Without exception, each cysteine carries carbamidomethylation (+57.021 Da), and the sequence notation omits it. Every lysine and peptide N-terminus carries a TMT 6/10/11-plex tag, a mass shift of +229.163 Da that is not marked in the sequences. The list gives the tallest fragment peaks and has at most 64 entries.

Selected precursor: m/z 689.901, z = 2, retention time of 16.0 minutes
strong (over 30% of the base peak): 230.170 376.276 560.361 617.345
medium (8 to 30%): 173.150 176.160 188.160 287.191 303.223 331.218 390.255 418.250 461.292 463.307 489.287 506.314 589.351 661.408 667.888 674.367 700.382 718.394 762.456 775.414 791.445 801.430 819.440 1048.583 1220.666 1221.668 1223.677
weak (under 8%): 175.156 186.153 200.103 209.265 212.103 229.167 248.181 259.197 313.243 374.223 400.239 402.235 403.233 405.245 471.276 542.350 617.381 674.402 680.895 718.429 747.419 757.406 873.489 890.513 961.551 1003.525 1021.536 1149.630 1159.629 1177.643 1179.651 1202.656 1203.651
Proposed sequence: TSAQTTPSK - 99%
Mods: only the fixed ones
Theoretical neutral mass: 1377.7869 Da
Intensity explained: 74%
Cleavages seen: 8 of 8
Peaks accounted for:
- 376.276: y(1)
- 463.307: y(2)
- 560.361: y(3)
- 661.408: y(4)
- 762.456: y(5)
- 890.513: y(6)
- 961.551: y(7)
- 1048.583: y(8)
- 331.218: b(1)
- 418.250: b(2)
- 489.287: b(3)
- 617.345: b(4)
- 718.394: b(5)
- 819.440: b(6)
- 1003.525: b(8)
- 542.350: y(3)-H2O
- 873.489: y(6)-NH3
- 400.239: b(2)-H2O
- 471.276: b(3)-H2O
- 700.382: b(5)-H2O
- 801.430: b(6)-H2O
- 303.223: a(1)
- 390.255: a(2)
- 461.292: a(3)
- 589.351: a(4)
- 791.445: a(6)
- 680.895: precursor-H2O++
- 200.103: internal AQ
- 230.170: intact tag

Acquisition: The sample is from Homo sapiens. Conditions of this sample: run type: fraction series; material: cells; fraction: 4. The digestion used trypsin. Instrument = Q Exactive HF; fragmentation = HCD.